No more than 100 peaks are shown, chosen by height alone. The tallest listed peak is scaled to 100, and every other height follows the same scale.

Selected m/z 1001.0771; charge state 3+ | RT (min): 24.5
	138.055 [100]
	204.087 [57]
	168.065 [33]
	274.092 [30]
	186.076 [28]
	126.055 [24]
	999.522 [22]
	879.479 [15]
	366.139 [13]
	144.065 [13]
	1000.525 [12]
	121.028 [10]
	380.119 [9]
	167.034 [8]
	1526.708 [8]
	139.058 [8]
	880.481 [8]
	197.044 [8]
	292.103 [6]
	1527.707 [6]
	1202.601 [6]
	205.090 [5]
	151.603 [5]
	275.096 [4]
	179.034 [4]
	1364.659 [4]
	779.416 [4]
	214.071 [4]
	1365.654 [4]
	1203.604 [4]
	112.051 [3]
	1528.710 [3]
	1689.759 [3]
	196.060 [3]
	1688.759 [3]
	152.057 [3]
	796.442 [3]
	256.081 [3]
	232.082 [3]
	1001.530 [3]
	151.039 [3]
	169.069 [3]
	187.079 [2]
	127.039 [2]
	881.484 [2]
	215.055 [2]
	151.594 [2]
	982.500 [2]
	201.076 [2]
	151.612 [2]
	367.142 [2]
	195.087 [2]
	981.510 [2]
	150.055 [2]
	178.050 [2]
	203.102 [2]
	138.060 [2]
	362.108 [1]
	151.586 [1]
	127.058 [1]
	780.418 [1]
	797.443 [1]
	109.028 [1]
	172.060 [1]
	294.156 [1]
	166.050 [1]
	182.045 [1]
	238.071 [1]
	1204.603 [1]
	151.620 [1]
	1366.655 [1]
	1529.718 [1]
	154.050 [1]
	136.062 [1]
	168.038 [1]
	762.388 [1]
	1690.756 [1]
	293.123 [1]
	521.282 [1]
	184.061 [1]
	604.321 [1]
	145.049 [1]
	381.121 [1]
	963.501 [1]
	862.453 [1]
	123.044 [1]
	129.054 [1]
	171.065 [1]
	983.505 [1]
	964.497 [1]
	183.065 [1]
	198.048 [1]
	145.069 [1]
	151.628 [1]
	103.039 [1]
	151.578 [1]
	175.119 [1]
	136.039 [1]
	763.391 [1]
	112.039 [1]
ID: GHVN(+2204.77)ITR
Confidence in the match: 0.90
Other contenders: none close
PTMs: an N-glycan of composition HexNAc4Hex5NeuAc2 on N4; Theoretical neutral mass: 3000.2076 Da; Precursor mass error: +0.6 ppm; Intensity explained: 63%; Bonds covered: 3 of 6; Order not shown by the fragments: G1-H2, N4-I5, T6-R7
Ion assignments:
ox HexNAc fragment	138.06
ox HexNAc fragment isotope	139.06
ox HexNAc fragment	144.07
ox HexNAc fragment isotope	145.07
ox HexNAc-2H2O	168.07
ox HexNAc-2H2O isotope	169.07
ox HexNAc-H2O	186.08
ox HexNAc-H2O isotope	187.08
b2	195.09
ox HexNAc	204.09
ox HexNAc isotope	205.09
ox NeuAc-H2O	274.09
ox NeuAc-H2O isotope	275.10
ox NeuAc	292.10
b3	294.16
ox HexHexNAc	366.14
ox HexHexNAc isotope	367.14
b5	521.28
Y0	796.44
Y0 isotope	797.44
Y2	1202.60
Y2 isotope	1203.60
Y2 2nd isotope	1204.60
Y3	1364.66
Y3 isotope	1365.65
Y3 2nd isotope	1366.66
Y4	1526.71
Y4 isotope	1527.71
Y4 2nd isotope	1528.71
Y4 3rd isotope	1529.72
Y5	1688.76
Y5 isotope	1689.76
Y5 2nd isotope	1690.76

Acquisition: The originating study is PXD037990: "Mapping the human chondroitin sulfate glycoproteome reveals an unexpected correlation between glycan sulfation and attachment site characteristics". Experimental condition: organism: Homo sapiens; material: urine; clinical group: healthy; extract: strong anion exchange enriched chondroitin sulfate glycopeptides. Cleaved with trypsin. The instrument was Orbitrap Fusion, and the fragmentation method was HCD.